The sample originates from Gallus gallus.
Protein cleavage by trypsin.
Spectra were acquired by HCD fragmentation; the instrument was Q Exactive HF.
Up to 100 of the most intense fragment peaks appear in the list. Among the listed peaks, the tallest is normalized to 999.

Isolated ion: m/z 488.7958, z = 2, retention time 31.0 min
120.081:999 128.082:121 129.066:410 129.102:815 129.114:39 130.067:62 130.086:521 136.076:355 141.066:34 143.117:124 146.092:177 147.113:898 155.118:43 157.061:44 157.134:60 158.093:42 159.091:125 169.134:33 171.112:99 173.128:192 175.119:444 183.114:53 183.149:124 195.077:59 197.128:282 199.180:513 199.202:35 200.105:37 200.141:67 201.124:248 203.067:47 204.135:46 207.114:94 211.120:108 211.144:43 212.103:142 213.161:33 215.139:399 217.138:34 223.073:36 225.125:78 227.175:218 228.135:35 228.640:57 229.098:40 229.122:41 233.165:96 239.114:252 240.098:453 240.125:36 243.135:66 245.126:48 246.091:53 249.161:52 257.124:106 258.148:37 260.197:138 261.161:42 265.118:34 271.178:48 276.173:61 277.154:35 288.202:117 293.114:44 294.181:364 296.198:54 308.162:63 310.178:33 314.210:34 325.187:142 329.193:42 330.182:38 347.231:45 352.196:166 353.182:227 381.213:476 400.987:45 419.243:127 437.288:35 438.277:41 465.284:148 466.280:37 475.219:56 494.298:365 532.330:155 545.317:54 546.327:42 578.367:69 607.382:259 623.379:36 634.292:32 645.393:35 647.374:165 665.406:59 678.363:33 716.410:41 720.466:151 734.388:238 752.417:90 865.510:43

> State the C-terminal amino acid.
K = lysine.

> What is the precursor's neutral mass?
975.577 Da, found by subtracting 1.00728 from the m/z and multiplying the difference by 2.

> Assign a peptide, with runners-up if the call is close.
QQIILSFK
Est. probability: 99%

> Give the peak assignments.
imm. F 120.081, y1-H2O 129.102, y1-NH3 130.086, y1 147.113, b2-H2O 239.114, b2-NH3 240.098, b2 257.124, y2-H2O 276.173, y2-NH3 277.154, y2 294.181, ILS-H2O internal 296.198, ILS internal 314.210, b3-H2O 352.196, b3-NH3 353.182, y3 381.213, b4-H2O 465.284, y4 494.298, b5-H2O 578.367, y5 607.382, y6 720.466

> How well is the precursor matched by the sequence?
From the calculated m/z, 488.7949, an error of +1.8 ppm follows.